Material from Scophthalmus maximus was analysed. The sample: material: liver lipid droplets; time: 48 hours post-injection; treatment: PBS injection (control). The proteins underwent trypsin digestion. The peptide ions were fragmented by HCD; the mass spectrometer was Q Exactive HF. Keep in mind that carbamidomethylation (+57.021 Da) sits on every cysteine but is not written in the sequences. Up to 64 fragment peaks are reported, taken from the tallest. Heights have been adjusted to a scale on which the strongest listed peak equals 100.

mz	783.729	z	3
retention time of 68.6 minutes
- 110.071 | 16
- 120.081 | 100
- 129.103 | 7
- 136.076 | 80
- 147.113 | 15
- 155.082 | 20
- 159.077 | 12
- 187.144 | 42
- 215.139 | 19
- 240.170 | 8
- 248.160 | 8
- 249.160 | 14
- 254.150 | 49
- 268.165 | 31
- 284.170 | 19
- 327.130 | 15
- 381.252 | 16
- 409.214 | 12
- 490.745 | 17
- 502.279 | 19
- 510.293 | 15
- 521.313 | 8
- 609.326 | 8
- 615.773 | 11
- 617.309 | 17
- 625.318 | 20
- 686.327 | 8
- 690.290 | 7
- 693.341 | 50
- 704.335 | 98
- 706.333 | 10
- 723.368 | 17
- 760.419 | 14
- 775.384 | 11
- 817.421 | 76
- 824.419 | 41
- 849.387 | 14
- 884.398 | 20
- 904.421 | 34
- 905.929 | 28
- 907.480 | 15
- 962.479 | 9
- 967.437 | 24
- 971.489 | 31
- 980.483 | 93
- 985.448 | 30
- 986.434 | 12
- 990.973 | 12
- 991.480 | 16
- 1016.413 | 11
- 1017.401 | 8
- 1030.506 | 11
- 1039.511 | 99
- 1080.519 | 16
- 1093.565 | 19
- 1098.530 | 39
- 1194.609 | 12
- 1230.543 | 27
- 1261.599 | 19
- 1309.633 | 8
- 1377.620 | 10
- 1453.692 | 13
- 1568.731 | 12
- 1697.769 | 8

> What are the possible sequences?
- ASLPGILEDGSDTLYISDAFHK	0.99

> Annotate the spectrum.
120.081 imm(F); 1039.511 y19(2+); 704.335 y6; 980.483 y8; 136.076 imm(Y); 817.421 y7; 693.341 y19(3+); 254.150 b3-18; 187.144 int. TL-28; 268.165 int. LPG; 905.929 y16(2+); 155.082 int. PG; 625.318 int. PGILED; 284.170 y2; 502.279 y4; 215.139 int. TL; 1093.565 y9; 617.309 y5; 490.745 y8(2+); 991.480 y18(2+)+i; 381.252 int. LPGI; 110.071 imm(H); 147.113 y1; 510.293 int. PGILE; 849.387 y15(2+); 1453.692 y13; 159.077 b2; 990.973 y18(2+); 1568.731 y14; 409.214 y7(2+); 1194.609 y10; 1030.506 y19-18(2+); 962.479 y17(2+); 1309.633 y11; 1697.769 y15; 521.313 b6-18; 686.327 y6-18; 129.103 y1-18